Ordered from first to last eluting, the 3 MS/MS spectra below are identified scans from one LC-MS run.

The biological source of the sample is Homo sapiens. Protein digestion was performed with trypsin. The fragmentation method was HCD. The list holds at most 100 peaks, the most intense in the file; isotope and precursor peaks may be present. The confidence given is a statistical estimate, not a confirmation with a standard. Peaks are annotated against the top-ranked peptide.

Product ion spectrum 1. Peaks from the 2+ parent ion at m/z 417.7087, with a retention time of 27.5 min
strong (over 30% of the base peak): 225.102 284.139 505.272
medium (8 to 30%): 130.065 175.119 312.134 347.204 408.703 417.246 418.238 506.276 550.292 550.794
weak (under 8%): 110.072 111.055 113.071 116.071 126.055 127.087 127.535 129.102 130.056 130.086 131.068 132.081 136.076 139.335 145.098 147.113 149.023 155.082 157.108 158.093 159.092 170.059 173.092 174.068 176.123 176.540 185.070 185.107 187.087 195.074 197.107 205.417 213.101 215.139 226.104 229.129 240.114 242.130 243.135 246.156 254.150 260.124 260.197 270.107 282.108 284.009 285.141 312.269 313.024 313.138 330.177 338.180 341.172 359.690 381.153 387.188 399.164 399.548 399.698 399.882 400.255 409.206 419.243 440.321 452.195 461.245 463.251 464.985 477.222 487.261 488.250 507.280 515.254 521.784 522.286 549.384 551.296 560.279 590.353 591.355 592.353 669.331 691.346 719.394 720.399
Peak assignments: 116.07 -> a(1) | 145.10 -> int AT-CO | 155.08 -> int AT-H2O | 157.11 -> y(1)-H2O | 158.09 -> y(1)-NH3 | 159.09 -> immonium W | 173.09 -> int AT | 175.12 -> y(1) | 176.12 -> y(1) M+1 | 229.13 -> y(2)-NH3 | 246.16 -> y(2) | 260.12 -> int SAT | 312.13 -> b(2)-H2O | 313.14 -> b(2)-H2O M+1 | 330.18 -> y(3)-NH3 | 347.20 -> y(3) | 399.16 -> b(3)-H2O | 408.70 -> p-H2O++ | 409.21 -> p-H2O++ M+1 | 487.26 -> y(5)-H2O | 488.25 -> y(5)-NH3 | 505.27 -> y(5) | 506.28 -> y(5) M+1 | 507.28 -> y(5) M+2 | 691.35 -> y(6)
Proposed sequence: (ac)-TWSATAR
Chance of being right: 99%
Could also be: -
Chemical formula: C36H55N11O12 | Calculated mass: 833.4032 Da | Protein's organism: Homo sapiens

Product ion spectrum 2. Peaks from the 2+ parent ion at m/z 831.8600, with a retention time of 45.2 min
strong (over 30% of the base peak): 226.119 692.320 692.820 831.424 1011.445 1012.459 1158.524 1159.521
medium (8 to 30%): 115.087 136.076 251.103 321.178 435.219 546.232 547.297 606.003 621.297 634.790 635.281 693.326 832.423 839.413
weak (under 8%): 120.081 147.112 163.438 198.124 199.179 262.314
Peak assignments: 120.08 -> immonium F | 136.08 -> immonium Y | 147.11 -> y(1) | 198.12 -> int PQ-CO | 226.12 -> int PQ | 251.10 -> a(2) | 321.18 -> y(3) | 435.22 -> y(4) | 621.30 -> y(5) | 634.79 -> y(11)-H2O++ | 635.28 -> y(11)-NH3++ | 692.32 -> y(12)++ | 692.82 -> y(12)++ M+1 | 693.33 -> y(12)++ M+2 | 839.41 -> y(7) | 1011.45 -> y(9) | 1158.52 -> y(10) | 1159.52 -> y(10) M+1
Proposed sequence: YDPQFGDAFWNSSK selected as M+1
Chance of being right: 85%
Could also be: YDPQ(deam)FGDAFWNSSK (5%)
Deamidation and a 13C precursor both add about 1 Da.
Chemical formula: C77H100N18O24 | Calculated mass: 1660.7158 Da | Protein's organism: Homo sapiens

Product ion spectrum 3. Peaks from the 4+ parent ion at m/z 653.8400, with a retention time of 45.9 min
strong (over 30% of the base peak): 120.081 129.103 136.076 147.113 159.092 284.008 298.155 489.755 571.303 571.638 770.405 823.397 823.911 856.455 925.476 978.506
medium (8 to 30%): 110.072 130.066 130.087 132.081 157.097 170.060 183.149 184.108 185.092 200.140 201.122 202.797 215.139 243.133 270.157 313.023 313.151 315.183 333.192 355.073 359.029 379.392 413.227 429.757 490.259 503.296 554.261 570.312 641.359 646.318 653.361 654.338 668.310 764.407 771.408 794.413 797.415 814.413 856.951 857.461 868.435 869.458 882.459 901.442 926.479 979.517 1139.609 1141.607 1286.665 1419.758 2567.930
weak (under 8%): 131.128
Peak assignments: 110.07 -> immonium H | 120.08 -> immonium F | 129.10 -> y(1)-H2O | 130.09 -> y(1)-NH3 | 147.11 -> y(1) | 200.14 -> b(2) | 313.15 -> int PSQ | 570.31 -> y(11)++ | 571.30 -> y(16)+++ | 571.64 -> y(16)+++ M+1 | 641.36 -> b(6) | 764.41 -> y(14)++ | 770.41 -> b(7) | 771.41 -> b(7) M+1 | 797.42 -> y(7) | 856.46 -> y(16)++ | 856.95 -> y(16)++ M+1 | 857.46 -> y(16)++ M+2 | 868.44 -> y(8) | 901.44 -> b(8) | 925.48 -> y(9) | 926.48 -> y(9) M+1 | 1139.61 -> y(11) | 1286.67 -> y(12)
Proposed sequence: AKLEAQEMPSQLFTLGASEHSPLK
Chance of being right: 90%
Could also be: -
Chemical formula: C115H186N30O37S | Calculated mass: 2611.3316 Da | Protein's organism: Homo sapiens